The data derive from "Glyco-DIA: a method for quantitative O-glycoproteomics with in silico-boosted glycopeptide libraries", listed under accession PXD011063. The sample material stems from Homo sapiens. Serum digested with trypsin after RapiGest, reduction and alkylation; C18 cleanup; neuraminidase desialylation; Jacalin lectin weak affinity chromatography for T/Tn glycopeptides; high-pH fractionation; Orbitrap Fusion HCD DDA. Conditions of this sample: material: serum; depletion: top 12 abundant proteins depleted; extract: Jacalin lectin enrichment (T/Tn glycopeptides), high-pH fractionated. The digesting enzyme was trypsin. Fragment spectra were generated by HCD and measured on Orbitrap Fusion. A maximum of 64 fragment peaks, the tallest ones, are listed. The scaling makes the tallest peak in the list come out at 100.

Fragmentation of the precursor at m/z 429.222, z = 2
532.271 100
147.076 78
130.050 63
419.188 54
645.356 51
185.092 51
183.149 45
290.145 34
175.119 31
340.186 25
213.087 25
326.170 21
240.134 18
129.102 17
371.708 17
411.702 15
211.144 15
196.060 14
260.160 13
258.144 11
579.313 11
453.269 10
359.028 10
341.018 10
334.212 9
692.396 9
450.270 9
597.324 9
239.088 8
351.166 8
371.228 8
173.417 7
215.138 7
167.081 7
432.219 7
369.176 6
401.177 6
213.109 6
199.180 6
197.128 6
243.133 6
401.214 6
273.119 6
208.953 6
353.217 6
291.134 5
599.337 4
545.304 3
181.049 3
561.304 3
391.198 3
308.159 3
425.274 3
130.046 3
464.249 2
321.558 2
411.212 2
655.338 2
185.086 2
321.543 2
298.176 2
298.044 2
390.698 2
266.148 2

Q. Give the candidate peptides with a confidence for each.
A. DPIIEDR (prob. 0.99)

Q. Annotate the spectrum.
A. 532.27 is y4, 419.19 is y3, 645.36 is y5, 185.09 is a2, 183.15 is int PI-CO, 290.15 is y2, 175.12 is y1, 213.09 is b2, 326.17 is b3, 371.71 is y6^2, 211.14 is int PI, 453.27 is int PIIE, 215.14 is int IE-CO, 401.18 is y3-H2O, 243.13 is int IE, 273.12 is y2-NH3, 308.16 is b3-H2O, 298.18 is a3

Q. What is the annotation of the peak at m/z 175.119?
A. It is y1 at m/z 175.119: the last residue (R), charge 1+.

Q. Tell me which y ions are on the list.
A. y1, y2, y3, y4, y5 and y6.

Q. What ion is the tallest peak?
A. m/z 532.271 is assigned as y4, that is, the last 4 residues (IEDR), charge 1+.

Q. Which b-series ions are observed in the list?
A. b2 and b3.